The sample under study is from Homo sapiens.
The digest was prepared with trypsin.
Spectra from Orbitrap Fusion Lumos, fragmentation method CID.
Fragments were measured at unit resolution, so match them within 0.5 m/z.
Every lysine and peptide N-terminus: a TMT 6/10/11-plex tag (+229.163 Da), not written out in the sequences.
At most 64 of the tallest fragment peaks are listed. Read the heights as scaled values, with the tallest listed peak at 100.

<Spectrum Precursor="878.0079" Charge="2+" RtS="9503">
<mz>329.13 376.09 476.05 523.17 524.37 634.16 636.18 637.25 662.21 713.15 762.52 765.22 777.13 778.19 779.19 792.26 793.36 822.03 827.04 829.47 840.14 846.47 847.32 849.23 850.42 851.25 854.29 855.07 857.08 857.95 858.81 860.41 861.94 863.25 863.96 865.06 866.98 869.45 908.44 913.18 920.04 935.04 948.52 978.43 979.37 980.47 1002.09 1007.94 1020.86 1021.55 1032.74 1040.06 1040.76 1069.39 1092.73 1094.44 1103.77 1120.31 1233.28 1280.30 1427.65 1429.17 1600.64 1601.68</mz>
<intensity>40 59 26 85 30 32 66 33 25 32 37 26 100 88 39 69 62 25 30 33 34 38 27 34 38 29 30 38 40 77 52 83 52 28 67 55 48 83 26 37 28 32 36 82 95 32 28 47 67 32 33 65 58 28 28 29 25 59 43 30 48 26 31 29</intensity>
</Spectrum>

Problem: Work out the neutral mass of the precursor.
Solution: By the relation M = (m/z − 1.00728) × 2, M is 1754.001 Da.

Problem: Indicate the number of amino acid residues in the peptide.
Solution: Number of residues: 12.

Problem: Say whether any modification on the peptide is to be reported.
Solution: No, none.

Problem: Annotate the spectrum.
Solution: 329.13 -> b1 | 376.09 -> y1 | 476.05 -> b2 | 523.17 -> y2 | 636.18 -> y3 | 637.25 -> y3 isotope | 662.21 -> b4 | 777.13 -> b5 | 792.26 -> y5 | 978.43 -> y7

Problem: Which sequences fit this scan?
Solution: VFGEDSVGVIFK
Confidence in the match: very strong, 99%

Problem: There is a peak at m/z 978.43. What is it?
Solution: The peak at m/z 978.43 comes from y7, that is, the last 7 residues (SVGVIFK), charge 1+.

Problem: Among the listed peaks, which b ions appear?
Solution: b1, b2, b4 and b5.

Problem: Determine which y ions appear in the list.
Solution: y1, y2, y3, y5 and y7.

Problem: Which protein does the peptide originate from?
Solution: Phosphatidylinositol 4,5-bisphosphate 3-kinase catalytic subunit beta isoform (PIK3CB, P42338), residues 794 to 805.